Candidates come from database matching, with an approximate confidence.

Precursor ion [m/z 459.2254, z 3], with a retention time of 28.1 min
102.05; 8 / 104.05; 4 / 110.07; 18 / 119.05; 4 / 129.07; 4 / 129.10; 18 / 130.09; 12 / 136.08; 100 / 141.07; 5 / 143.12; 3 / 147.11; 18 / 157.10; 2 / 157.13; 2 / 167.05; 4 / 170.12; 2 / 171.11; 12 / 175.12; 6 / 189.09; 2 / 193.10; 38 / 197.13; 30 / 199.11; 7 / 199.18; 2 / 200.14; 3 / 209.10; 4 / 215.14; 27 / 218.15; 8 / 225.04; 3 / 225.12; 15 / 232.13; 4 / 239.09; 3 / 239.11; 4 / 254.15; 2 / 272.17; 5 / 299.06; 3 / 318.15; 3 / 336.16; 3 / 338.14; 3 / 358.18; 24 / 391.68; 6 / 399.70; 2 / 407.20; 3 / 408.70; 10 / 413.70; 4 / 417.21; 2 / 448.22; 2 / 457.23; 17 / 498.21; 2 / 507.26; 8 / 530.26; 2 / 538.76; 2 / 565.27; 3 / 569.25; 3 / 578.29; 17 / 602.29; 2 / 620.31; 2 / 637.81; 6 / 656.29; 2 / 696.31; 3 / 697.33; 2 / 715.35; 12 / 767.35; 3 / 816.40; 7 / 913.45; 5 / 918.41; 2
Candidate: ELGYPTHAGTMAK
Est. probability: 99%
Also possible: -
Explained intensity: 70%
Bond coverage: 8 of 12
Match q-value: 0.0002
Protein match: Putative nitrate ABC transporter, nitrate binding protein NrtA (NITMOv2_1271, A0A0K2GA00)
Taxon: Nitrospira moscoviensis
Neutral mass: 1374.654 Da
Order not shown by the fragments: E1-G3, G9-M11
Assignments:
y1 147.11
y2 218.15
y5 507.26
y6 578.29
y7 715.35
y7^2 358.18
y8 816.40
y8^2 408.70
y9 913.45
y9^2 457.23
y10^2 538.76
y1-H2O 129.10
y1-NH3 130.09
y2-H2O 200.14
y9-H2O^2 448.22
b2-H2O 225.12
a1 102.05
a2 215.14
AG internal 129.07
LG-CO internal 143.12
LG internal 171.11
PT internal 199.11
HA internal 209.10
TH internal 239.11
PTH-H2O internal 318.15
PTH internal 336.16
PTHA internal 407.20
PTHAGT internal 565.27
M immonium 104.05
H immonium 110.07
Y immonium 136.08

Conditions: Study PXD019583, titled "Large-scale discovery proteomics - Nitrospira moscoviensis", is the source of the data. Sample origin: Nitrospira moscoviensis. Digestion protease: trypsin. Note that the instrument was Q Exactive.